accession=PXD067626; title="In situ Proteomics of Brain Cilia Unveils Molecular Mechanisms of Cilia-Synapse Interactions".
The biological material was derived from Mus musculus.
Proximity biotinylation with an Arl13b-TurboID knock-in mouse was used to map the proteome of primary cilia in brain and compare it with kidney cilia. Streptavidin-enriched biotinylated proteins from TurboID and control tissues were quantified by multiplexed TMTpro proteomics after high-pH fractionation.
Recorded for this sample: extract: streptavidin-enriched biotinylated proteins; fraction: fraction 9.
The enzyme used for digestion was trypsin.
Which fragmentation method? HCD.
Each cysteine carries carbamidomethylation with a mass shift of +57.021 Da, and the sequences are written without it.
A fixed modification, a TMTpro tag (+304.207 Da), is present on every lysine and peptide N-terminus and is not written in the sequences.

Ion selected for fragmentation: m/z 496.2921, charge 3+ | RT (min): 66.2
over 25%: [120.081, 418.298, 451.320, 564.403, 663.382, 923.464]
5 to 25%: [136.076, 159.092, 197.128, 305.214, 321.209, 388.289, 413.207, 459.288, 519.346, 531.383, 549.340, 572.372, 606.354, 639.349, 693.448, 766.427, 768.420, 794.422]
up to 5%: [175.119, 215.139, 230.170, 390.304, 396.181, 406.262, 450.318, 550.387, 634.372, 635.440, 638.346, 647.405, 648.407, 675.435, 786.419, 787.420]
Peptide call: LMGGMEIK (confidence 99%)
Explained intensity: 58% | Bond coverage: 6 of 7 | Organism: Mus musculus | Measured neutral mass: 1485.854 Da
What each peak is: 305.214 intact tag, 390.304 a1, 418.298 b1, 451.320 y1, 549.340 b2, 564.403 y2, 663.382 b4, 675.435 y3-H2O, 693.448 y3, 766.427 a5, 794.422 b5, 923.464 b6